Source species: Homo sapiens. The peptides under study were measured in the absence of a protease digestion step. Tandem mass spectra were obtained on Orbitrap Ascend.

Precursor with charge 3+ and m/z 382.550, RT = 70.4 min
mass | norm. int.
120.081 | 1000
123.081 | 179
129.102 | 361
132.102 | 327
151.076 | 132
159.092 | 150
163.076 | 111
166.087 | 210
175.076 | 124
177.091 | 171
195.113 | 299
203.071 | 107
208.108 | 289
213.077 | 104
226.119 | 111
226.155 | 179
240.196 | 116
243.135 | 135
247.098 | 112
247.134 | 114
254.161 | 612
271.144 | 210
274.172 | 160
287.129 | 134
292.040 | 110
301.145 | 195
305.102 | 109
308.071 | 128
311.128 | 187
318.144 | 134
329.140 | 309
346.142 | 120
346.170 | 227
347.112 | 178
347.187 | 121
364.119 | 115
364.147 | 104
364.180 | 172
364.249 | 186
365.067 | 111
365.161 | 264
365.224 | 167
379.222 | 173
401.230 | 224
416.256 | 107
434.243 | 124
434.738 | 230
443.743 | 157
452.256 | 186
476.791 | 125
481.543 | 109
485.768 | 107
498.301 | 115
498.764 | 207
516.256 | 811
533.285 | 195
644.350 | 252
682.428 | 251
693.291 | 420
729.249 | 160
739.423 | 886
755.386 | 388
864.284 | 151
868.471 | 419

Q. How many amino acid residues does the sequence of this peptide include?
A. Its length is 9 residues.

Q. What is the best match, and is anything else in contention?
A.
1. RPFDKLEQL: 0.99

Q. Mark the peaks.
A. Imm-F 120.08 | y1 132.10 | y2-NH3 243.14 | b2 254.16 | b6(2+) 379.22 | b3 401.23 | b7-H2O(2+) 434.74 | b7(2+) 443.74 | b8-H2O(2+) 498.76 | b4 516.26 | b5 644.35 | b6-H2O 739.42 | b7-H2O 868.47

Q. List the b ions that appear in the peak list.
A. b2, b3, b4, b5, b6 and b7.

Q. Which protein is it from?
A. CCAAT/enhancer-binding protein zeta (CEBPZ, Q03701), residues 310 to 318.

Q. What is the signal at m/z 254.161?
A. The annotation at m/z 254.161 is b2, which stands for the first 2 residues (RP), charge 1+.